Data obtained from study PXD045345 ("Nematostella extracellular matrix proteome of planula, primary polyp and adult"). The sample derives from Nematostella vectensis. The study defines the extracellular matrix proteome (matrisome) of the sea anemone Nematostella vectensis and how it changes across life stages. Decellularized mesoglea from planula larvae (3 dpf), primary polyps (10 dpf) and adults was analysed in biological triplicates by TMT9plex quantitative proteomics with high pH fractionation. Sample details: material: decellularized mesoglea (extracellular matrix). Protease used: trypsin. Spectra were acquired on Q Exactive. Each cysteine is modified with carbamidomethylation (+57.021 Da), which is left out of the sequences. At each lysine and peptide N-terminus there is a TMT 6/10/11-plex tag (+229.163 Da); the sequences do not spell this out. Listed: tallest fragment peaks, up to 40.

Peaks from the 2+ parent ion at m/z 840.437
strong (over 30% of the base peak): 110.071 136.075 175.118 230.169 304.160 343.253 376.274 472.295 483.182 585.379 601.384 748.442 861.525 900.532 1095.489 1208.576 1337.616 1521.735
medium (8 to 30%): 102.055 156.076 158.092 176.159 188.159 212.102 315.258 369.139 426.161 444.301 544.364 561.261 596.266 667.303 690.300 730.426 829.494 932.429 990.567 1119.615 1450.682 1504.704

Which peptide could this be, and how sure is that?
LELYIEEQEER (firm, 99%)

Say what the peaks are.
102.055 is imm(E) | 136.075 is imm(Y) | 158.092 is y1-NH3 | 175.118 is y1 | 230.169 is whole tag | 304.160 is y2 | 315.258 is a1 | 343.253 is b1 | 444.301 is a2 | 472.295 is b2 | 561.261 is y4 | 585.379 is b3 | 690.300 is y5 | 730.426 is b4-H2O | 748.442 is b4 | 861.525 is b5 | 932.429 is y7 | 990.567 is b6 | 1095.489 is y8 | 1119.615 is b7 | 1208.576 is y9 | 1337.616 is y10